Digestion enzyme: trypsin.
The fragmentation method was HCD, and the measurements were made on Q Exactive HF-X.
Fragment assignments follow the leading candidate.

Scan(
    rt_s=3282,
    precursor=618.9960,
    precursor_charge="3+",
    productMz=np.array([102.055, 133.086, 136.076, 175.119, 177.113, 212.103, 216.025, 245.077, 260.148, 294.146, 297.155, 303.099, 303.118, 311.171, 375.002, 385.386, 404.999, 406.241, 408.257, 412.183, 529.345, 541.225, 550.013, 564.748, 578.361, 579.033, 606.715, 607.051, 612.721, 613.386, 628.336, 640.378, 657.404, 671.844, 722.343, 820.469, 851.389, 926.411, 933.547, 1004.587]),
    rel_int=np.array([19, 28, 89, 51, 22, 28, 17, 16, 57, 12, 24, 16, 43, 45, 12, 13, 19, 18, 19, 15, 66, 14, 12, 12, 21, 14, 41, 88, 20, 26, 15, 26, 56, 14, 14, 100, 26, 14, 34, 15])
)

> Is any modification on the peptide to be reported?
Nope.

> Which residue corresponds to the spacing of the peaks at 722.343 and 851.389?
Gap 129.046: glutamate (E), residue mass 129.043.

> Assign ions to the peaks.
imm E: 102.055
imm Y: 136.076
y1: 175.119
b2: 212.103
internal-DE: 245.077
b3-NH3: 294.146
internal-PAQ: 297.155
b3: 311.171
internal-PAQD: 412.183
y4: 529.345
internal-PAQDE: 541.225
y5-NH3: 640.378
y5: 657.404
b7: 722.343
y6: 820.469
b8: 851.389
y7: 933.547
y8: 1004.587

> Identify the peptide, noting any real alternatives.
1. NPVPAQDEALYQQLLR [confident]

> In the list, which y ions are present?
y1, y4, y5, y6, y7 and y8.

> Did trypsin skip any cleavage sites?
No site was missed.

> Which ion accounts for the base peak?
The annotation at m/z 820.469 is y6, which stands for the last 6 residues (YQQLLR), charge 1+.

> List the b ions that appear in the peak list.
b2, b3, b7 and b8.